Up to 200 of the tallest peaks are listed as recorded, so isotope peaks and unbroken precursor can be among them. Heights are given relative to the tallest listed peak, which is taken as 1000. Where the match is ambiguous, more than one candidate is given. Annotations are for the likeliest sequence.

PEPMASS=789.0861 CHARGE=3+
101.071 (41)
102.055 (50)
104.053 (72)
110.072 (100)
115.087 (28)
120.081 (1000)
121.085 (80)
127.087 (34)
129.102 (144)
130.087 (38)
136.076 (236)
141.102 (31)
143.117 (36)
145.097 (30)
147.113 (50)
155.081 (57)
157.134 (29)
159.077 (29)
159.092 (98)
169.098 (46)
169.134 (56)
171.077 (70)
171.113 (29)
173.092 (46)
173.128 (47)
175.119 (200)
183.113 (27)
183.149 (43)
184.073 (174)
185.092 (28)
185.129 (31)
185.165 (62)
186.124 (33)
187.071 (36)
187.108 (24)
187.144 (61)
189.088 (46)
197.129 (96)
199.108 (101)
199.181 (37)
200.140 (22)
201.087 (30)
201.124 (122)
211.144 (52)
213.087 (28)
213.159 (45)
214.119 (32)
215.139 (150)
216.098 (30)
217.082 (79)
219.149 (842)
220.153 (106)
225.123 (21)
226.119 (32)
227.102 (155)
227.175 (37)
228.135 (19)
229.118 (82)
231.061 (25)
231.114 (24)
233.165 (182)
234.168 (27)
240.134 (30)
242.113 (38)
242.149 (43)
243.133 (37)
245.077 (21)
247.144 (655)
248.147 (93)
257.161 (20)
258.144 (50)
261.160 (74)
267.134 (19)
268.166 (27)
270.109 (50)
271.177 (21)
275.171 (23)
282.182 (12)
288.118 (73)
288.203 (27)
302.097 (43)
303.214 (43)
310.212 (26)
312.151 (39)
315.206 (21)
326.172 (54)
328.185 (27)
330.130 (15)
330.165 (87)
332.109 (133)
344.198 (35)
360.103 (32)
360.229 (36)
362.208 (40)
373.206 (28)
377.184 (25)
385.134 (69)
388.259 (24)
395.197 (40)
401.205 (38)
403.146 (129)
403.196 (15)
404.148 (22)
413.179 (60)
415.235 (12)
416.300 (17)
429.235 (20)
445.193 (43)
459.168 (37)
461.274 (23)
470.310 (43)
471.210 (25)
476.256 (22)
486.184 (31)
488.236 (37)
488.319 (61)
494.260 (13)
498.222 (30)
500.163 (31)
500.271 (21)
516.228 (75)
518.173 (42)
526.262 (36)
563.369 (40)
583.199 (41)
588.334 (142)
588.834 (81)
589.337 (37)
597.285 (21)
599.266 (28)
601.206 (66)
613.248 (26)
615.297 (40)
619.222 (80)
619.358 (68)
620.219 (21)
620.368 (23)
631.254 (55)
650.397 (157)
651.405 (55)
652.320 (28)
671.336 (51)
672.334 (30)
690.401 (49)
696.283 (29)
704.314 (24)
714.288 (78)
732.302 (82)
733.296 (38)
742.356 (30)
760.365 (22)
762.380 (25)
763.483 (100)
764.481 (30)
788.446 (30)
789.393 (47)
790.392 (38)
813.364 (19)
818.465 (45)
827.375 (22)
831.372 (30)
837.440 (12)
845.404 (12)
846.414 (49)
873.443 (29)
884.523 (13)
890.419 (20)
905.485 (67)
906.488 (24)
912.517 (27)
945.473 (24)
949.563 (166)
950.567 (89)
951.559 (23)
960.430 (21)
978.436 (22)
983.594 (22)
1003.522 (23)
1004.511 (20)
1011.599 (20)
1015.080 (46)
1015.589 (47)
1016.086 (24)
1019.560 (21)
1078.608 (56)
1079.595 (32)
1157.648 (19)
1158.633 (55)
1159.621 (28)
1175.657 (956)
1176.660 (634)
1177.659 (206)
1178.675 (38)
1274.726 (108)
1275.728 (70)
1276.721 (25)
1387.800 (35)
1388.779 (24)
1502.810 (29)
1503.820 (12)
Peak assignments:
563.37	y5
282.18	y5++
650.40	y6
763.48	y7
949.56	y8
1078.61	y9
1175.66	y10
588.33	y10++
1274.73	y11
1387.80	y12
1003.52	y18++
247.14	b2
360.23	b3
461.27	b4
762.38	b7
978.44	b9
1157.65	y10-H2O
1158.63	y10-NH3
845.40	b8-H2O
960.43	b9-H2O
219.15	a2
145.10	internal-AT-CO
169.13	internal-VP-CO
173.09	internal-AT
183.11	internal-LS-H2O
186.12	internal-KG
189.09	internal-TD-CO
197.13	internal-VP
201.12	internal-LS
217.08	internal-TD
326.17	internal-VPE
401.21	internal-ATDL
102.06	imm(E)
120.08	imm(F)
159.09	imm(W)
121.09	imm(F) isotope
220.15	a2 isotope
248.15	b2 isotope
588.83	y10++ isotope
589.34	y10++ 2nd isotope
651.41	y6 isotope
764.48	y7 isotope
950.57	y8 isotope
1176.66	y10 isotope
1177.66	y10 2nd isotope
1275.73	y11 isotope
1276.72	y11 2nd isotope
Candidate sequences:
1. VFITDDATDLVPEWLSFIKGV 0.90
Chemical formula: C112H169N23O33
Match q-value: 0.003
From protein: Heat shock protein 80 (hsp80, Q1K7L5)
Protein positions: 344-364
Species: Neurospora crassa
Precursor neutral mass: 2364.236 Da

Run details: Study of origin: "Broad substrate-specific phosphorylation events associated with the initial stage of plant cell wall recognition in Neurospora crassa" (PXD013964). organism=Neurospora crassa. The sample: strain: FGSC 2489; genotype: wild type; medium: Vogel's salts, pre-grown on 2% sucrose; treatment: glucomannodextrins; dose: 2 mM; time: 2 minute. Protease used: trypsin. Recorded on Q Exactive.